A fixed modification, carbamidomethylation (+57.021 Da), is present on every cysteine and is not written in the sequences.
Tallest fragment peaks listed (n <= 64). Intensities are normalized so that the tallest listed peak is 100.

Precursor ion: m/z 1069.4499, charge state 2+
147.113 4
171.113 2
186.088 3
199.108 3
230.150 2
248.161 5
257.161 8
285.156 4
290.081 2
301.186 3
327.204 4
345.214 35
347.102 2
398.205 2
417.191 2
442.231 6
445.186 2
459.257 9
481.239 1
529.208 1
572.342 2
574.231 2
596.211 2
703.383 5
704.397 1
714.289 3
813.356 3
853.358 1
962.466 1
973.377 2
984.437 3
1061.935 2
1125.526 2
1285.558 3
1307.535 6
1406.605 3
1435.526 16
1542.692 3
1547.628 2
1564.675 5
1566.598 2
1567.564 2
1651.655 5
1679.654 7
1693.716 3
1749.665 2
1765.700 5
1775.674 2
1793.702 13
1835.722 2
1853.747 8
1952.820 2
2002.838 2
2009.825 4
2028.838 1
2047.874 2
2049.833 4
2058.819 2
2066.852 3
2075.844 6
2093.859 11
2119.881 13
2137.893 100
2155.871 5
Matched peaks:
parent	2137.893
y(3)	345.214
b(14)	1435.526
b(17)	1793.702
y(4)	459.257
a(4)	257.161
y(16)	1853.747
b(16)	1679.654
y(4)-17	442.231
a(16)	1651.655
y(6)	703.383
a(17)	1765.700
y(2)	248.161
y(19)-17	2049.833
b(4)	285.156
y(3)-18	327.204
y(18)	2009.825
y(1)	147.113
y(11)	1285.558
b(3)	186.088
y(14)	1542.692
PT internal	199.108
y(15)	1693.716
y(19)	2066.852
b(5)	445.186
y(16)-18	1835.722
PT-28 internal	171.113
a(5)	417.191
b(6)	596.211
y(5)	572.342
y(10)	1125.526
y(2)-18	230.150
b(17)-18	1775.674
y(17)	1952.820
b(9)	853.358
y(9)	962.466
Ranking:
1) AGGVCEGTVCYSGDMLNPTK and a sodium ion in place of a proton (+21.982 Da), position not fixed by the fragments | 0.90
Observed mass: 2136.885 Da

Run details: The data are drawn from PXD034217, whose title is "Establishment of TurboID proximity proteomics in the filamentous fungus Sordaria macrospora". Taxonomy: Sordaria macrospora. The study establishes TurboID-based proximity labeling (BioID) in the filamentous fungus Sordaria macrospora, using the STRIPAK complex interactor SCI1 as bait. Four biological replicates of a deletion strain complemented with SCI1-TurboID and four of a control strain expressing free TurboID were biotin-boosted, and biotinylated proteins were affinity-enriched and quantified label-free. Recorded for this sample: material: mycelium; medium: Sordaria Westergaard's medium with 50 nM biotin and 40 mg/L arginine; time: 4 days growth; treatment: biotin boost 10 µM, 30 min; extract: biotin affinity purification (Strep-Tactin). Proteins were cut into peptides with trypsin. Mass spectrometer used: Q Exactive HF. Note that fragments of known charge are reported as if singly charged.